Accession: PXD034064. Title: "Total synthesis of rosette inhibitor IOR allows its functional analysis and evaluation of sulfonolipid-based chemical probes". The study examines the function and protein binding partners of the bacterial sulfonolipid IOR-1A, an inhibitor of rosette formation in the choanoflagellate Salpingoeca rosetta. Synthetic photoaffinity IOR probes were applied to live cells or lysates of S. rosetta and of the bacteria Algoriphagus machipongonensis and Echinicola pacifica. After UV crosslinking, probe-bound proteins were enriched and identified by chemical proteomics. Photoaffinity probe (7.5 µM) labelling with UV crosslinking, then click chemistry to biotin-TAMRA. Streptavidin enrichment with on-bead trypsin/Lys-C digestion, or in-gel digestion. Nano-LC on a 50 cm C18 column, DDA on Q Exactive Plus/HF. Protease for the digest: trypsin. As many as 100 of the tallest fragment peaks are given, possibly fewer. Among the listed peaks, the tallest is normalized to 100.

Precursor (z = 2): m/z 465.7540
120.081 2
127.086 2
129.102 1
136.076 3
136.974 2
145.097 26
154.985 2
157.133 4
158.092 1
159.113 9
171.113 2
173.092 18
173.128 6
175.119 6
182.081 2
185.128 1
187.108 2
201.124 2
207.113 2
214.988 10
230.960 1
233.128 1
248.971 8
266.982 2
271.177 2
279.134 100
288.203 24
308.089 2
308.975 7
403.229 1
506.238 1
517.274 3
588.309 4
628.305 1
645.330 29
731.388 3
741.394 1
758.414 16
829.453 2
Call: TALGANDLR
Confidence: high
Modified residues: none; Theoretical neutral mass: 929.4930 Da; Mass error: +0.4 ppm; Intensity explained: 46%; Bonds covered: 8 of 8; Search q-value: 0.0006; Taxon: Salpingoeca rosetta; Neutral mass: 929.493 Da; Stretches of unproven order: none
Labelled peaks: y1 at 175.12, y2 at 288.20, y3 at 403.23, y4 at 517.27, y5 at 588.31, y6 at 645.33, y7 at 758.41, y8 at 829.45, b2 at 173.09, y1-NH3 at 158.09, y2-NH3 at 271.18, y6-NH3 at 628.31, y7-NH3 at 741.39, a2 at 145.10, internal-AL-CO at 157.13, internal-LG at 171.11, internal-AL at 185.13